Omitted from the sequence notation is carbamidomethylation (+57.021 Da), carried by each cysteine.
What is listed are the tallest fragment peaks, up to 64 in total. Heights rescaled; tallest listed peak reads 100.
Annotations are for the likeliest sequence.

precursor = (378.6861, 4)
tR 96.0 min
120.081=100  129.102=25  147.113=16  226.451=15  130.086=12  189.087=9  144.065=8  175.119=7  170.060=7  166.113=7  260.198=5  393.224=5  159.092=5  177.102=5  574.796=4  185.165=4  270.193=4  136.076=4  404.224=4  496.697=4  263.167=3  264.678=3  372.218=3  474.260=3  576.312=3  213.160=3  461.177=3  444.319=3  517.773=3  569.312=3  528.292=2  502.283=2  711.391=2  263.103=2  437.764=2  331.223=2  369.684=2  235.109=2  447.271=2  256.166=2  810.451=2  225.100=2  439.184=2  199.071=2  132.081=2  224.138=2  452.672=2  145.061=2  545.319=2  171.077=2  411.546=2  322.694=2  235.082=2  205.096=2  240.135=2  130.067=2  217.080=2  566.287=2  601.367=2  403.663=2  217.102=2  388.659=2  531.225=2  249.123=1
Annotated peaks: 147.113 = y1 +K | 260.198 = y2 +L | 444.319 = y4 +AL | 810.451 = y7 +NHD | 474.260 = y8++ +H | 517.773 = y9++ +S | 574.796 = y10++ +N | 263.103 = b2 +FD | 129.102 = y1-H2O | 130.086 = y1-NH3 | 566.287 = y10-NH3++ | 235.109 = a2 | 225.100 = SH internal | 120.081 = F immonium
Candidates, best first:
#1 FDTNSHNHDALLK [0.99]
PTMs: none; Molecular formula: C65H98N20O22; Precursor error: -0.8 ppm; Share of listed intensity explained: 53%; Bond coverage: 8 of 12; Precursor neutral mass: 1510.715 Da; Residues the ladder does not order: F1-D2, N7-D9, A10-L11

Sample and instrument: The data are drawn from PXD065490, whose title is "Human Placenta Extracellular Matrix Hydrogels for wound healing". The sample material stems from Homo sapiens. Sample details: material: decellularized placental extracellular matrix. Digested with trypsin. Acquisition was done on Orbitrap Exploris 480.